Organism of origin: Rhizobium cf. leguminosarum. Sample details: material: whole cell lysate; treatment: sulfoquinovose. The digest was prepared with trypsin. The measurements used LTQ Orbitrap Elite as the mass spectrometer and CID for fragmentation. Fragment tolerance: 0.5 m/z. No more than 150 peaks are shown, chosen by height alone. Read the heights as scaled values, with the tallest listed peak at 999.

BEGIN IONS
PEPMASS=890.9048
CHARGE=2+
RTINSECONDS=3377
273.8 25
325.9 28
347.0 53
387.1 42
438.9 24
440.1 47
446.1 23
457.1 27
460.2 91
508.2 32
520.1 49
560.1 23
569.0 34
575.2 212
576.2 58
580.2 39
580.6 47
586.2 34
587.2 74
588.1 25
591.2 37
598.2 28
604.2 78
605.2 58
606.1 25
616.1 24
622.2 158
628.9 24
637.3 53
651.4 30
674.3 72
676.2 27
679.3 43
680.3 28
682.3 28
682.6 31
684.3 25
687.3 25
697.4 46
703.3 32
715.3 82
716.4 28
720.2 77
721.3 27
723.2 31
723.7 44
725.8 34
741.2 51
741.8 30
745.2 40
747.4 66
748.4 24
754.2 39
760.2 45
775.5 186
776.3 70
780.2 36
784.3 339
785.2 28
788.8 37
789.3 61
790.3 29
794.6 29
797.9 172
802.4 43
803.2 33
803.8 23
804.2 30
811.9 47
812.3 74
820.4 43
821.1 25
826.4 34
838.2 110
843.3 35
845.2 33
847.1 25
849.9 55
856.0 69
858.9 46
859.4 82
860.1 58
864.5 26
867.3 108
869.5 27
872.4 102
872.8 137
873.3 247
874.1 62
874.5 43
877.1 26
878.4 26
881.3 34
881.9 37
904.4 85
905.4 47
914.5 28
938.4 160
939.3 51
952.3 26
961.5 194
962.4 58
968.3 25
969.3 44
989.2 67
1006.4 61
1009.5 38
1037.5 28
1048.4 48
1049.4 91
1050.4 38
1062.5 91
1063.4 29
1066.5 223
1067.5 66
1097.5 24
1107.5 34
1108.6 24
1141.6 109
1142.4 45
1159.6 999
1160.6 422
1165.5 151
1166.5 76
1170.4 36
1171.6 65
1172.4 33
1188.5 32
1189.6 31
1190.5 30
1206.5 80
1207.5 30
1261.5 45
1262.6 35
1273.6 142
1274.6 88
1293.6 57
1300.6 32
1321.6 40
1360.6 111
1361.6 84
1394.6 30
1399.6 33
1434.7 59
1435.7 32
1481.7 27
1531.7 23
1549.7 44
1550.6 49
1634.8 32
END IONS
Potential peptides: {"SADFSNPTGETVDLDGR": "99%"}
Formula: C73H113N21O31 | Calculated mass: 1779.7911 Da | Share of listed intensity explained: 39% | Bond coverage: 12 of 16 | Neutral mass: 1779.795 Da | Peptide ends: one end was not made by the enzyme | Residues whose order the peaks leave open: S1-F4, G16-R17
Ions assigned: 1159.6 y11 | 1160.6 y11 iso1 | 575.2 y5 | 961.5 y9 | 775.5 y7 | 622.2 b6 | 1273.6 y12 | 1360.6 y13 | 460.2 y4 | 1062.5 y10 | 1274.6 y12 iso1 | 904.4 y8 | 1361.6 y13 iso1 | 859.4 b9-H2O | 1206.5 b12 | 604.2 b6-H2O | 674.3 y6 | 776.3 y7 iso1 | 1006.4 b10 | 1434.7 b14 | 576.2 y5 iso1 | 962.4 y9 iso1 | 1550.6 b15 iso1 | 905.4 y8 iso1 | 1549.7 b15 | 802.4 b8-H2O | 1321.6 b13 | 1435.7 b14 iso1 | 1188.5 b12-H2O | 508.2 b5 | 1207.5 b12 iso1 | 1063.4 y10 iso1